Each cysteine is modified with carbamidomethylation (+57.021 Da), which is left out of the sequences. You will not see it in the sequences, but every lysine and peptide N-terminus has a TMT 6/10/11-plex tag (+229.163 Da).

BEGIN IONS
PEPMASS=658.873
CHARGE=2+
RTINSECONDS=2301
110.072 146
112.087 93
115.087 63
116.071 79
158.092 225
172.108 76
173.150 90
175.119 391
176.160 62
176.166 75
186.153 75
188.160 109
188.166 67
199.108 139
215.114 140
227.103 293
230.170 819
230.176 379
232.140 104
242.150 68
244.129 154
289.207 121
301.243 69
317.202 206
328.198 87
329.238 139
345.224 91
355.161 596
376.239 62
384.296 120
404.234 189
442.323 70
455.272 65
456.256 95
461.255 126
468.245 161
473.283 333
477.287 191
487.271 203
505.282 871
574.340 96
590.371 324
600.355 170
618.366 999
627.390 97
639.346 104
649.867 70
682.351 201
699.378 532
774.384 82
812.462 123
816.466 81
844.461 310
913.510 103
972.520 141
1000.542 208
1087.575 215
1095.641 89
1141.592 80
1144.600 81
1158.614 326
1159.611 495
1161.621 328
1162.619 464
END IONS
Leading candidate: SSTIPEQLGR
Certainty: 0.99
Close rivals: none close
Modified residues: only the fixed ones; Calculated monoisotopic mass: 1315.7299 Da; Cleavages seen: 8 of 9; From protein: Probable phospholipid-transporting ATPase IIA (ATP9A, O75110); Protein positions: 375-384; Species: Homo sapiens; Observed mass: 1315.731 Da; Order not shown by the fragments: P5-E6
Interpreted peaks:
y1	175.119
y2	232.140
y3	345.224
y4	473.283
y6	699.378
y7	812.462
y8	913.510
y9	1000.542
b1	317.202
b2	404.234
b3	505.282
b4	618.366
b6	844.461
b7	972.520
y1-NH3	158.092
y2-NH3	215.114
y3-NH3	328.198
y4-H2O	455.272
y4-NH3	456.256
y6-NH3	682.351
b3-H2O	487.271
b4-H2O	600.355
a1	289.207
a2	376.239
a3	477.287
a4	590.371
a6	816.466
prec-H2O++	649.867
int(PE-CO)	199.108
int(PE)	227.103
int(QL)	242.150
int(PEQ)	355.161
int(IPEQ)	468.245
imm(R-NH3)	112.087
whole tag	230.170

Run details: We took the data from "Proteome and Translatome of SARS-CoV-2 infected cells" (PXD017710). The sample material stems from Homo sapiens. The sample: run type: fraction series; material: cells; fraction: 3. Peptides were generated by digestion with trypsin. Instrument used: Q Exactive HF. Fragmentation used: HCD.